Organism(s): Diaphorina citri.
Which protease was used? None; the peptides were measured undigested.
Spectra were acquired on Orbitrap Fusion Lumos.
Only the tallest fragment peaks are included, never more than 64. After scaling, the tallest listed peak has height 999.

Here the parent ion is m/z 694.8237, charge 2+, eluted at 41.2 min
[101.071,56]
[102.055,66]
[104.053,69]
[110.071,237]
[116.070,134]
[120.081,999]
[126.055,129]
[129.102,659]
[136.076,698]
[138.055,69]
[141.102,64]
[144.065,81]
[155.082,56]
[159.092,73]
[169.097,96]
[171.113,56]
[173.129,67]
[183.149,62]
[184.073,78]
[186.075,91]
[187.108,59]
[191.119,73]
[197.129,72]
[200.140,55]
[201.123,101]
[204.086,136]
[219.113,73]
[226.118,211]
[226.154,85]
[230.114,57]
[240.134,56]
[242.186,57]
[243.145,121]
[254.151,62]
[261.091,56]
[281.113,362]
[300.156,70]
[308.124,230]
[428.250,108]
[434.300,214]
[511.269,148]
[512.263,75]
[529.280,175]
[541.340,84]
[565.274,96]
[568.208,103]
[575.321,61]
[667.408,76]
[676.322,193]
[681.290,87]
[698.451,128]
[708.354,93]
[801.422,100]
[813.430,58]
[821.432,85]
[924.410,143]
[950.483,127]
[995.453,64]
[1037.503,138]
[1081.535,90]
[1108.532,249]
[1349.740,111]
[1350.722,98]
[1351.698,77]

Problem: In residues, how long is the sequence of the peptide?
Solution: Number of residues: 12.

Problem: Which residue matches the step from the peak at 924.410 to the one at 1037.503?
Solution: For a gap of 113.093, the match is leucine or isoleucine (L/I), with residue mass 113.084.

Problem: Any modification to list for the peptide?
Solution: None.

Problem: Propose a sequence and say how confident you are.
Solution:
- SGYMELKDLAFD: 99%

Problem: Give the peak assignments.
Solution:
y2+	281.113
y6+	708.354
y7+	821.432
y8+	950.483
y9+	1081.535
b3+	308.124
b5+	568.208
b6+	681.290
b8+	924.410
b9+	1037.503
b10+	1108.532
internal DLA	300.156
internal KDLA	428.250
immonium E	102.055
immonium M	104.053
immonium F	120.081
immonium Y	136.076

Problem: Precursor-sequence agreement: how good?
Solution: By calculation the m/z is 694.8238, which means an error of -0.1 ppm.

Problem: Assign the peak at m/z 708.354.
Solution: That peak, m/z 708.354, is y6+: the last 6 residues (KDLAFD), charge 1+.